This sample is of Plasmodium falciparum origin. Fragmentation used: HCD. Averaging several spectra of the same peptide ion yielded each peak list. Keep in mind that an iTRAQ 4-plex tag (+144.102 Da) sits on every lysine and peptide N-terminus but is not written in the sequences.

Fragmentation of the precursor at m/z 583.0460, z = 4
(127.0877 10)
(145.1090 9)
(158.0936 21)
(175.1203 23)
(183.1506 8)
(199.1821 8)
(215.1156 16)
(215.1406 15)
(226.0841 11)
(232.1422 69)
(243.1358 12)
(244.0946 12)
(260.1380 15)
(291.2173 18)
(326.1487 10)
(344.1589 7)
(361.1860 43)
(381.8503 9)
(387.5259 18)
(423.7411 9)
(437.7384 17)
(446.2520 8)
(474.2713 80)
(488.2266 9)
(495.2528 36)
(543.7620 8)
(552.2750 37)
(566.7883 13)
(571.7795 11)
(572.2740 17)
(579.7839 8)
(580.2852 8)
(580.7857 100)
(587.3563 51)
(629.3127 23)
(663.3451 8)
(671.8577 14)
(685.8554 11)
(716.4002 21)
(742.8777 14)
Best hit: DNNNKDNGPLNEEILEGR
Certainty: 99%
Mods: only the fixed ones
Molecular formula: C90[13C]6H157N29[15N]2O36
Explained intensity: 82%
Taxon: Plasmodium falciparum
Residues the ladder does not order: N4-K5
Assigned peaks: 175.12 is y1; 232.14 is y2; 361.19 is y3; 474.27 is y4; 587.36 is y5; 716.40 is y6; 260.14 is b1; 488.23 is b3; 437.74 is b5(2+); 495.25 is b6(2+); 552.28 is b7(2+); 580.79 is b8(2+); 629.31 is b9(2+); 685.86 is b10(2+); 742.88 is b11(2+); 158.09 is y1-NH3; 215.12 is y2-NH3; 344.16 is y3-NH3; 543.76 is b7-NH3(2+); 571.78 is b8-H2O(2+); 572.27 is b8-NH3(2+); 215.14 is internal-EI-CO; 226.08 is internal-NE-H2O; 243.14 is internal-EI; 244.09 is internal-NE; 145.11 is tag ion